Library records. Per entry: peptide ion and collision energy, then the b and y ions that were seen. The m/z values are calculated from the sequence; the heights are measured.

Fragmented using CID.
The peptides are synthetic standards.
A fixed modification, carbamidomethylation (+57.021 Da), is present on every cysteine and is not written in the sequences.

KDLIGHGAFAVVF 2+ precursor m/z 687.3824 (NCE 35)
265.155(4) = y2
470.297(2) = b4
505.775(6) = b10^2
555.309(51) = b11^2
582.329(3) = y5
604.843(100) = b12^2
664.378(4) = b6
792.436(2) = b8
847.446(1) = y8
904.468(3) = y9
939.505(2) = b9
1010.542(3) = b10
1109.610(12) = b11

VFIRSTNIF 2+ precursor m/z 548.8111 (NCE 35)
166.086(10) = y1
247.144(9) = b2
279.170(10) = y2
360.228(2) = b3
393.213(4) = y3
409.730(15) = b7^2
466.272(100) = b8^2
499.277(2) = y8^2
516.329(8) = b4
581.293(3) = y5
603.361(2) = b5
704.409(8) = b6
737.394(6) = y6
818.452(40) = b7
850.478(17) = y7
931.536(44) = b8

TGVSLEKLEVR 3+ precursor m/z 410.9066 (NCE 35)
159.076(9) = b2
258.145(8) = b3
274.187(8) = y2
322.708(2) = y5^2
345.177(2) = b4
358.203(6) = b7^2
387.229(5) = y6^2
403.230(4) = y3
443.771(12) = y7^2
479.266(4) = b9^2
487.287(100) = y8^2
516.314(3) = y4
528.800(1) = b10^2
536.822(49) = y9^2
565.332(52) = y10^2
587.304(6) = b6

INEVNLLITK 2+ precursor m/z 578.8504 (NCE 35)
228.134(27) = b2
248.160(17) = y2
357.177(30) = b3
361.245(29) = y3
456.245(25) = b4
465.287(6) = y8^2
474.329(30) = y4
522.308(16) = y9^2
570.288(57) = b5
587.413(14) = y5
683.372(14) = b6
701.456(90) = y6
796.456(16) = b7
800.524(64) = y7
909.540(15) = b8
929.567(100) = y8
1010.588(4) = b9
1043.609(22) = y9

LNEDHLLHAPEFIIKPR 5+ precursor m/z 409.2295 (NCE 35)
175.119(69) = y1
228.134(12) = b2
272.172(19) = y2
305.135(6) = b5^2
324.835(19) = b8^3
333.871(69) = y8^3
348.514(12) = b9^3
357.550(44) = y9^3
387.255(6) = y6^2
400.267(69) = y3
440.931(12) = y11^3
451.777(6) = y7^2
472.902(12) = b12^3
486.749(38) = b8^2
500.303(100) = y8^2
513.351(12) = y4
522.267(12) = b9^2
524.312(19) = y13^3
535.821(38) = y9^2
562.654(25) = y14^3
604.351(6) = y10^2
605.669(12) = y15^3
609.263(38) = b5
708.849(12) = b12^2
765.391(12) = b13^2

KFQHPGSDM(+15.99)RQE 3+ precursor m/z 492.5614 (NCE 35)
148.060(5) = y1
271.148(1) = b4^2
276.119(10) = y2
319.674(1) = b5^2
348.185(5) = b6^2
391.161(2) = y6^2
391.701(6) = b7^2
404.229(6) = b3
419.672(3) = y7^2
432.220(2) = y3
449.214(18) = b8^2
468.198(100) = y8^2
536.727(5) = y9^2
541.288(33) = b4
579.255(24) = y4
600.757(9) = y10^2
638.341(3) = b5
664.812(16) = b11^2
674.291(27) = y11^2
694.282(1) = y5
781.315(3) = y6
782.394(2) = b7
838.336(7) = y7
935.389(4) = y8

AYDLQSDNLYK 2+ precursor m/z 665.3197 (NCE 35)
235.108(13) = b2
310.176(21) = y2
350.135(54) = b3
423.260(8) = y3
434.214(1) = y7^2
463.219(27) = b4
490.756(2) = y8^2
537.303(11) = y4
548.269(10) = y9^2
591.277(35) = b5
629.801(4) = y10^2
652.330(20) = y5
678.309(6) = b6
739.362(100) = y6
793.336(7) = b7
867.421(67) = y7
907.379(5) = b8
980.505(31) = y8
1020.463(22) = b9
1095.532(55) = y9
1183.527(18) = b10

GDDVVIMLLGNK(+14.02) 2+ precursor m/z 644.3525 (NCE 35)
275.171(17) = y2
288.083(6) = b3
332.193(64) = y3
387.151(27) = b4
401.746(3) = y7^2
445.277(55) = y4
451.281(5) = y8^2
486.219(42) = b5
500.815(10) = y9^2
558.361(43) = y5
599.304(63) = b6
615.842(40) = y11^2
689.401(42) = y6
730.344(29) = b7
802.486(77) = y7
843.428(49) = b8
901.554(47) = y8
956.512(100) = b9
1000.622(8) = y9
1013.534(27) = b10
1115.649(2) = y10
1127.577(10) = b11